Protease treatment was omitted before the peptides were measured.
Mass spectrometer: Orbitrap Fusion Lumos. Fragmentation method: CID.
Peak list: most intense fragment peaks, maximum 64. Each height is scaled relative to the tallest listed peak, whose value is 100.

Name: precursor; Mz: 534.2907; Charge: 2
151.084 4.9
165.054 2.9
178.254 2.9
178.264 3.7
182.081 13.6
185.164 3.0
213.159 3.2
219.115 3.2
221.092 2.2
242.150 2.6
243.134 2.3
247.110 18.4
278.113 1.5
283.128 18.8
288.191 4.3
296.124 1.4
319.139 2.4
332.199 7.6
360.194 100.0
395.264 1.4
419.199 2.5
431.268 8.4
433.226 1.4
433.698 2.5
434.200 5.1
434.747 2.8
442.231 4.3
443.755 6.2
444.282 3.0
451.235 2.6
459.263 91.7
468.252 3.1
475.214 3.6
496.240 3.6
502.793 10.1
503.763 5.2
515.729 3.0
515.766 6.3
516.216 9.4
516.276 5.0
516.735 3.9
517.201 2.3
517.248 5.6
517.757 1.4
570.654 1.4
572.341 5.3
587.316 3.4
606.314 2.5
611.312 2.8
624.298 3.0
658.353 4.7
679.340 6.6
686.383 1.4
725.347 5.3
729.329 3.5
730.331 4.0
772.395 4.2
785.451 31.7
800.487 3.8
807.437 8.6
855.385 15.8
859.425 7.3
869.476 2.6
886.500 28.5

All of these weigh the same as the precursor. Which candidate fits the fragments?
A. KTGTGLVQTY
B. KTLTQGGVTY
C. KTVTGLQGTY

Best fit: B
Match counts for b and y ions: 5 for A, 11 for B and 5 for C.

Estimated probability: 0.99
Assigned peaks:
785.451: b8
886.500: b9
283.128: y2
182.081: y1
443.755: b9++
572.341: b5
725.347: y7
496.240: y5
444.282: b4
624.298: y6
434.747: b9-H2O++
869.476: b9-NH3
686.383: b7